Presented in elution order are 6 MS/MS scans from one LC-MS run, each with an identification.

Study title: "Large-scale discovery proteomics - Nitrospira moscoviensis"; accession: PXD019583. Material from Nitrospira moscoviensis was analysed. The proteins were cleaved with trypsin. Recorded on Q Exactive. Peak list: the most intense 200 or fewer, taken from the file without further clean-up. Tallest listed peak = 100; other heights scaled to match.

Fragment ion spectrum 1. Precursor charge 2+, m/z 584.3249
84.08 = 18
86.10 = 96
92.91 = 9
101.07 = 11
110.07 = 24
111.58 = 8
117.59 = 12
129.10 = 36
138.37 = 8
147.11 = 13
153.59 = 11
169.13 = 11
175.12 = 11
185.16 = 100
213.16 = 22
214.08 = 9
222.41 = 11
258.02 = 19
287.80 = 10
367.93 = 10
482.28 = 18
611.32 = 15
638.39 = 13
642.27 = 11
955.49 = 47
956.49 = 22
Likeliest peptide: VIGSSLEAHVR
Confidence: good
Next best: n/a
Molecular formula: C50H86N16O16
Calculated monoisotopic mass: 1166.6408 Da
Backbone bonds with an ion: 4 of 10
Order not fixed by the main ion series: V1-I2, G3-L6, A8-V10
What each peak is:
* 86.10 = L/I immonium
* 110.07 = H immonium
* 175.12 = y1
* 185.16 = a2
* 213.16 = b2
* 482.28 = y4
* 611.32 = y5
* 955.49 = y9
* 956.49 = y9 isotope

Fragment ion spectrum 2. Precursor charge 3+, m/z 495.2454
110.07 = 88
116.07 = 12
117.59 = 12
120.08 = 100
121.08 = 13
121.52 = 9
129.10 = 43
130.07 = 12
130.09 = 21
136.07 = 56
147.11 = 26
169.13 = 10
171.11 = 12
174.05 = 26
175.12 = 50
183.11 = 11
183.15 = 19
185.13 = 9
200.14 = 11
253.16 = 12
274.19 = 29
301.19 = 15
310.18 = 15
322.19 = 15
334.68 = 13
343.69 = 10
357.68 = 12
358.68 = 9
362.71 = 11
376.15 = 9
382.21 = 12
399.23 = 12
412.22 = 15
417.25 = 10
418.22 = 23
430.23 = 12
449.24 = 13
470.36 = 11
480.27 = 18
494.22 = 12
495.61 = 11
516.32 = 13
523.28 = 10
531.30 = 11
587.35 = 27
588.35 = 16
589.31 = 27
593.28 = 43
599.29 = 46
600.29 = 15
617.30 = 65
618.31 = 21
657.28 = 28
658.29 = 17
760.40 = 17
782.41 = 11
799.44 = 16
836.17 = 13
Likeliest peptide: LREMSPLYEM(ox)AK
Confidence: good
Next best: n/a
Molecular formula: C64H106N16O20S2
Calculated monoisotopic mass: 1482.7211 Da
Backbone bonds with an ion: 5 of 11
Order not fixed by the main ion series: L1-E3, M4-S5, Y8-A11
What each peak is:
* 129.10 = y1-H2O
* 130.09 = y1-NH3
* 136.07 = Y immonium
* 147.11 = y1
* 200.14 = y2-H2O
* 253.16 = b2-NH3
* 301.19 = y3-CH4SO
* 357.68 = b6 2+
* 382.21 = b3-NH3
* 399.23 = b3
* 589.31 = a5
* 593.28 = y5-CH4SO
* 599.29 = b5-H2O
* 600.29 = b5-H2O isotope
* 617.30 = b5
* 618.31 = b5 isotope
* 657.28 = y5
* 658.29 = y5 isotope

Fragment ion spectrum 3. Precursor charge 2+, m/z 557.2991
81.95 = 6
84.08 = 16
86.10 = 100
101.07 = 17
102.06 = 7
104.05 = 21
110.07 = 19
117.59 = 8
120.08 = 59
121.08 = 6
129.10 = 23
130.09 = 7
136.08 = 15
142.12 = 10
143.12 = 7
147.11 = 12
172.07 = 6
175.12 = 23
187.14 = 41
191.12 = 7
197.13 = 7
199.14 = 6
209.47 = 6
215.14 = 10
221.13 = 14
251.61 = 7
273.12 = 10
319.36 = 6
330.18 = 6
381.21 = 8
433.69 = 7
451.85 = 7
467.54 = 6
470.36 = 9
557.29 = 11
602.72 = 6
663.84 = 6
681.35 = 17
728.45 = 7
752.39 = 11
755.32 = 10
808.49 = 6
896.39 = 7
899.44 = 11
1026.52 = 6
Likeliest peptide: ITFAATQYAK
Confidence: firm
Next best: n/a
Molecular formula: C52H80N12O15
Calculated monoisotopic mass: 1112.5866 Da
Backbone bonds with an ion: 5 of 9
Order not fixed by the main ion series: I1-T2, A5-Q7, Y8-A9
What each peak is:
* 84.08 = K-NH3 immonium
* 86.10 = L/I immonium
* 101.07 = Q immonium
* 120.08 = F immonium
* 121.08 = F immonium isotope
* 129.10 = y1-H2O
* 130.09 = y1-NH3
* 136.08 = Y immonium
* 147.11 = y1
* 187.14 = a2
* 197.13 = b2-H2O
* 215.14 = b2
* 381.21 = y3
* 557.29 = p 2+
* 681.35 = y6
* 752.39 = y7

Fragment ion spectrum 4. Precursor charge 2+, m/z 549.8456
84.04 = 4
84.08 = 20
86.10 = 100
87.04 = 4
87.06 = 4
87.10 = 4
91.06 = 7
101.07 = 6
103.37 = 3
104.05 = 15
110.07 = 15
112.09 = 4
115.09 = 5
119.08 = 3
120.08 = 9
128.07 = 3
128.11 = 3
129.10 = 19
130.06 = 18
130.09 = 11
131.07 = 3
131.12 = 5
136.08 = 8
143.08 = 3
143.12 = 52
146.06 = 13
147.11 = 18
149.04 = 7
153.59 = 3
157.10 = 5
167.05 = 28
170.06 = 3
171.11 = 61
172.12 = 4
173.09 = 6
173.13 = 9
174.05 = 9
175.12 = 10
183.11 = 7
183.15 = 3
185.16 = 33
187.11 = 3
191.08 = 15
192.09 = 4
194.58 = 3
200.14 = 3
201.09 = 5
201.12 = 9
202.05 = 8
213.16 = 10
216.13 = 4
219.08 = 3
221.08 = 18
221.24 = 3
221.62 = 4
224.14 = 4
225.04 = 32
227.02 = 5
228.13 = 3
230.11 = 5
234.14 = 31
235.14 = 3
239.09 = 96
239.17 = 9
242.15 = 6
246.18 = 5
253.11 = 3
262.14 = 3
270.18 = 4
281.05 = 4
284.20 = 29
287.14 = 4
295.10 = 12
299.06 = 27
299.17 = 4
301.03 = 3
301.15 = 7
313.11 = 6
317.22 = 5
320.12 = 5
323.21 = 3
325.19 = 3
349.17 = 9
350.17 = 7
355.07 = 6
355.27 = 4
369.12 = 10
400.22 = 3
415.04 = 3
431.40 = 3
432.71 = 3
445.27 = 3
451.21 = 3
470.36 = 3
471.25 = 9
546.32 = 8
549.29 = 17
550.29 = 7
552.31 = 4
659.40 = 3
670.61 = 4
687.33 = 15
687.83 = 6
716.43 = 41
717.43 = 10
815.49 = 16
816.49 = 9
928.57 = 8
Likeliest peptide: AVLVGLTQAVK
Confidence: firm
Next best: n/a
Molecular formula: C50H91N13O14
Calculated monoisotopic mass: 1097.6808 Da
Backbone bonds with an ion: 9 of 10
Order not fixed by the main ion series: A1-V2
What each peak is:
* 84.04 = Q-NH3 immonium
* 84.08 = K-NH3 immonium
* 86.10 = L/I immonium
* 87.10 = L/I immonium isotope
* 101.07 = Q immonium
* 129.10 = y1-H2O
* 130.09 = y1-NH3
* 143.12 = a2
* 147.11 = y1
* 171.11 = b2
* 172.12 = b2 isotope
* 246.18 = y2
* 270.18 = LVG internal
* 284.20 = b3
* 299.17 = QAV internal
* 301.15 = TQA internal
* 317.22 = y3
* 400.22 = GLTQ internal
* 445.27 = y4
* 546.32 = y5
* 659.40 = y6
* 716.43 = y7
* 717.43 = y7 isotope
* 815.49 = y8
* 928.57 = y9

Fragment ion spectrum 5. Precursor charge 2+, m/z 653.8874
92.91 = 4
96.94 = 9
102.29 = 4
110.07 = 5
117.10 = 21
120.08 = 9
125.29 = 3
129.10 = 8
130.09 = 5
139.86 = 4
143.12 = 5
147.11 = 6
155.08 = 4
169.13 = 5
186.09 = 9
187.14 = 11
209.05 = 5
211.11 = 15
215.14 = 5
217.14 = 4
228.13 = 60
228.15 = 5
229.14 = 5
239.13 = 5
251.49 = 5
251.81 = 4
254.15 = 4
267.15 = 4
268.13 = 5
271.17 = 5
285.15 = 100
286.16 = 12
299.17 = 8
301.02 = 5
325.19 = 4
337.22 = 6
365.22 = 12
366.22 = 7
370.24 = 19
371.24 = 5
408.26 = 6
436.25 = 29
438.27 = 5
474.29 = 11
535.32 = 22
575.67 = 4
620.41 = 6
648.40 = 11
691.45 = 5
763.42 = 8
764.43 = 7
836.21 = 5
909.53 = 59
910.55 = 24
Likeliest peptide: VQGIPGPLAVLDK
Confidence: good
Next best: n/a
Molecular formula: C60H103N15O17
Calculated monoisotopic mass: 1305.7656 Da
Backbone bonds with an ion: 5 of 12
Order not fixed by the main ion series: V1-Q2, P5-A9, V10-D12
What each peak is:
* 129.10 = y1-H2O
* 130.09 = y1-NH3
* 147.11 = y1
* 155.08 = PG internal
* 186.09 = QG internal
* 211.11 = b2-NH3
* 228.13 = b2
* 229.14 = b2 isotope
* 268.13 = b3-NH3
* 285.15 = b3
* 286.16 = b3 isotope
* 299.17 = QGI internal
* 325.19 = GIPG internal
* 365.22 = IPGP internal
* 366.22 = IPGP internal isotope
* 436.25 = PGPLA internal
* 474.29 = y4
* 535.32 = PGPLAV internal
* 909.53 = y9

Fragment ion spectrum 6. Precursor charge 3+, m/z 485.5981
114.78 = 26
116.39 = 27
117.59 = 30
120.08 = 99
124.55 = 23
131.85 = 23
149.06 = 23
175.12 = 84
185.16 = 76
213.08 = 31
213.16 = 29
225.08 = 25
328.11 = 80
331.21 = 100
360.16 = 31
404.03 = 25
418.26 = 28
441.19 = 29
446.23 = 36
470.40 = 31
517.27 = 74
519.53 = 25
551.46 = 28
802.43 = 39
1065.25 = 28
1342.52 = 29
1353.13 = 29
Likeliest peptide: VLPDDLATLADGVR
Confidence: good
Next best: n/a
Molecular formula: C63H107N17O22
Calculated monoisotopic mass: 1453.7777 Da
Backbone bonds with an ion: 5 of 13
Order not fixed by the main ion series: V1-L2, P3-L9, G12-V13
What each peak is:
* 175.12 = y1
* 185.16 = a2
* 213.16 = b2
* 328.11 = PDD internal
* 331.21 = y3
* 441.19 = LPDD internal
* 446.23 = y4
* 517.27 = y5